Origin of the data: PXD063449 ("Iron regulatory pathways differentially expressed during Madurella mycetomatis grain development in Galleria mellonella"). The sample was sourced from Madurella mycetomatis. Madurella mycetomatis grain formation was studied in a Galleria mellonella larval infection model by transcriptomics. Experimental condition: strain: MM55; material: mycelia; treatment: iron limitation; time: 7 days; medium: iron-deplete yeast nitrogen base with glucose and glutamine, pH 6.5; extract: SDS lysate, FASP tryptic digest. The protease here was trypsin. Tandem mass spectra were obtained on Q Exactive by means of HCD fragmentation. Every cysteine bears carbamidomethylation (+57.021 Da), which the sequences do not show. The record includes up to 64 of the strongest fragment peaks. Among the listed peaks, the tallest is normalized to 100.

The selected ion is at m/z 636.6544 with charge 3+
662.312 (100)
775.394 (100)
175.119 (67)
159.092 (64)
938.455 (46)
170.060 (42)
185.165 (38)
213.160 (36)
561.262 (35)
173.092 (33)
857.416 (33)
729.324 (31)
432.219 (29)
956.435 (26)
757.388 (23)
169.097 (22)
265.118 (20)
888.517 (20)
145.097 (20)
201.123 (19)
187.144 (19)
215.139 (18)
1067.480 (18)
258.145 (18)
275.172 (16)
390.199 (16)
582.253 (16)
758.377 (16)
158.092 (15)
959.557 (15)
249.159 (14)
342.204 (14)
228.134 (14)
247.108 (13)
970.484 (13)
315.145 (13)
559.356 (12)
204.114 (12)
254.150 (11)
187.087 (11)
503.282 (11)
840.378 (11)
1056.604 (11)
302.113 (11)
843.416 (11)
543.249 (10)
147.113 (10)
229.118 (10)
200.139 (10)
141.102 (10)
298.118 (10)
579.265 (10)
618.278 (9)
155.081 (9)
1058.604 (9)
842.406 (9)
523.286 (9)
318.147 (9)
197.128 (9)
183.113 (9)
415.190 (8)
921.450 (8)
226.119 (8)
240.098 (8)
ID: LKWDEANLYLTEQER (99%)
Modifications: none
Elemental formula: C85H130N22O28
Theoretical neutral mass: 1906.9425 Da
Mass error: -0.6 ppm
Explained intensity: 48%
Stretches of unproven order: L1-N7, Q13-E14
Labelled peaks: y1 at 175.119 | y3 at 432.219 | y4 at 561.262 | y5 at 662.312 | y6 at 775.394 | y7 at 938.455 | b7 at 857.416 | y1-NH3 at 158.092 | y3-NH3 at 415.190 | y4-H2O at 543.249 | y6-H2O at 757.388 | y6-NH3 at 758.377 | b7-NH3 at 840.378 | int. LT-CO at 187.144 | int. LT-H2O at 197.128 | int. NL-CO at 200.139 | int. LT at 215.139 | int. NL at 228.134 | int. WD at 302.113 | immonium W at 159.092